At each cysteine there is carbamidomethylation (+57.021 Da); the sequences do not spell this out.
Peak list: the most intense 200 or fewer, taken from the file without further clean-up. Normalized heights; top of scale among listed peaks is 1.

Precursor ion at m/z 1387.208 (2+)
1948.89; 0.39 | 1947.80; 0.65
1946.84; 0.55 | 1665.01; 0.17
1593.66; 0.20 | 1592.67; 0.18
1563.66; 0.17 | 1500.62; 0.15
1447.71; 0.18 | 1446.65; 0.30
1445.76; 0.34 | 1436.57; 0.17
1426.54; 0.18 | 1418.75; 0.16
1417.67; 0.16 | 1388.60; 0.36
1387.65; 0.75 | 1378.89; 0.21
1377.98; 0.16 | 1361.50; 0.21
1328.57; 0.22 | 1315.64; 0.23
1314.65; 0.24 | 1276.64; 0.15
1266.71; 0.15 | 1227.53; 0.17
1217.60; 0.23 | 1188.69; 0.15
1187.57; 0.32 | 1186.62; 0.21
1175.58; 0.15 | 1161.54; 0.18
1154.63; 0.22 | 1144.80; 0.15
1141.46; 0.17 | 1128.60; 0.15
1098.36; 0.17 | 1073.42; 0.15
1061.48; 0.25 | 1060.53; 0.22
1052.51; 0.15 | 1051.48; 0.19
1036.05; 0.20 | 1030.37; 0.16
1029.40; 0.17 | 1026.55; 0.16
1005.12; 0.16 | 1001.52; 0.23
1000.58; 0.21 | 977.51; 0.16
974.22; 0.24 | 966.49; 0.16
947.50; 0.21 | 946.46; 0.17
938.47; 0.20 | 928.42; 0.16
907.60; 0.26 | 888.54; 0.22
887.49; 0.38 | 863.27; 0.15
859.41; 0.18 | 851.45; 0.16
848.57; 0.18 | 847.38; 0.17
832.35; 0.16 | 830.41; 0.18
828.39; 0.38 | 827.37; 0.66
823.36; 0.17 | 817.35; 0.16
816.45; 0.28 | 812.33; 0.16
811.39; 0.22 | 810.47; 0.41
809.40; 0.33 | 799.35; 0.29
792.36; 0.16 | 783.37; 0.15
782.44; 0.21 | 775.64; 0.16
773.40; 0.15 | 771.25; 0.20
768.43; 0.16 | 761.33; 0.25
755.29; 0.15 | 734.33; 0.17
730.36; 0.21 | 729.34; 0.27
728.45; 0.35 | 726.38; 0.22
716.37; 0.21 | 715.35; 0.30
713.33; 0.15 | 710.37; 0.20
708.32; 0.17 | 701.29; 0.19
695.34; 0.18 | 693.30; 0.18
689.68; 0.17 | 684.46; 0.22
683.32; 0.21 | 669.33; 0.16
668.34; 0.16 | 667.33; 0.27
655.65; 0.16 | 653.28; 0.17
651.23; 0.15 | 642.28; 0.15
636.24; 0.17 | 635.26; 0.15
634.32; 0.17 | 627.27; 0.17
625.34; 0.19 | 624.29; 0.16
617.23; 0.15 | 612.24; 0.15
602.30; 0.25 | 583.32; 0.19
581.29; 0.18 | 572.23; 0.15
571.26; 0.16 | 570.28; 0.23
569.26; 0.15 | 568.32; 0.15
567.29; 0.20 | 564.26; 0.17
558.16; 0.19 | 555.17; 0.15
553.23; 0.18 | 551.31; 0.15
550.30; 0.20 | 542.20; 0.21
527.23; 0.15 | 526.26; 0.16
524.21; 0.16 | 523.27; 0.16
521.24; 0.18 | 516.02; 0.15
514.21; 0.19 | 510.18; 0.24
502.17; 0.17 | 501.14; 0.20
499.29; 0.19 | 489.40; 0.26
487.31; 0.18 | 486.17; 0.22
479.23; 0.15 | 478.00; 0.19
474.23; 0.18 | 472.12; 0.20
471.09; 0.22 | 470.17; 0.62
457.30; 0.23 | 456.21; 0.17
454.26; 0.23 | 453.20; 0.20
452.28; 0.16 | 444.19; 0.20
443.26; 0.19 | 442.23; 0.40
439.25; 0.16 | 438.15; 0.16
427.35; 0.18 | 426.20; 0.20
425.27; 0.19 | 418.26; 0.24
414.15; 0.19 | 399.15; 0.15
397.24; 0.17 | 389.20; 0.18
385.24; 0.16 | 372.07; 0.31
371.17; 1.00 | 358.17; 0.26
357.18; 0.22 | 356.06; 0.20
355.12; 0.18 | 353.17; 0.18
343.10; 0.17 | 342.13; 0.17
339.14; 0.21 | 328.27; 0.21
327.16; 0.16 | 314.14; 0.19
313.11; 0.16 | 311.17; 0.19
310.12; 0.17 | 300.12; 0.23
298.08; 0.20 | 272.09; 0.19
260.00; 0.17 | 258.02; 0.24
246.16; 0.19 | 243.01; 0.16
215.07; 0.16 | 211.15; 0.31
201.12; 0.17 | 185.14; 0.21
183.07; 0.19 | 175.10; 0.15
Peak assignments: 246.16 y2 +VK, 418.26 y4 +GD, 602.30 y6 +LA, 715.35 y7 +I, 816.45 y8 +T, 887.49 y9 +A, 1000.58 y10 +I, 1186.62 y12 +GE, 1314.65 y13 +Q, 1445.76 y14 +M, 1946.84 y18, 258.02 b2 +CP, 371.17 b3 +L, 470.17 b4 +V, 527.23 b5 +G, 728.45 b7 +SN, 827.37 b8 +V, 1328.57 b12, 353.17 b3-H2O, 452.28 b4-H2O, 710.37 b7-H2O, 809.40 b8-H2O, 343.10 a3, 442.23 a4, 372.07 b3 iso1, 471.09 b4 iso1, 817.35 y8 iso1, 828.39 b8 iso1, 888.54 y9 iso1, 1315.64 y13 iso1, 1446.65 y14 iso1, 1947.80 y18 iso1
Match: CPLVGSNVPWAFMQGEIATILAGDVK
Assignment confidence: 99%
Runners-up: none
Modified residues: only the fixed ones
Share of listed intensity explained: 24%
Bonds covered: 16 of 25
Observed mass: 2772.401 Da
Residues the ladder does not order: C1-P2, S6-N7, P9-F12, G15-E16, L21-A22, G23-D24, V25-K26

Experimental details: Sample source (organism): Homo sapiens. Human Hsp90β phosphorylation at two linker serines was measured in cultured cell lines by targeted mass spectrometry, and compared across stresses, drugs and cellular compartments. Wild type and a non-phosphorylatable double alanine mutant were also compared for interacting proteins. The experiment used Orbitrap Fusion as its mass spectrometer. Fragments were measured at unit resolution, so match them within 0.5 m/z.